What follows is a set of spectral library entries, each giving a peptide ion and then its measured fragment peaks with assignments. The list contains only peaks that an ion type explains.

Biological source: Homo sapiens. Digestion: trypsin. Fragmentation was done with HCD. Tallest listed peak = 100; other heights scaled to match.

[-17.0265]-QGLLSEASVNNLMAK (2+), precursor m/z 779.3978
101.071 48 imm(Q)
102.055 25 imm(E)
104.053 23 imm(M)
129.102 100 y1-H2O
130.087 49 y1-NH3
147.113 74 y1
201.123 42 y2-NH3
218.149 26 y2
282.144 19 b3
342.177 19 internal-NNL
349.190 40 y3
367.234 66 a4
395.230 38 b4
464.249 27 b5-H2O
482.260 21 b5
593.287 17 b6-H2O
664.335 11 b7-H2O
690.361 36 y6
876.466 48 y8
947.501 60 y9
1076.527 26 y10
1163.569 26 y11
Assignment confidence: 99%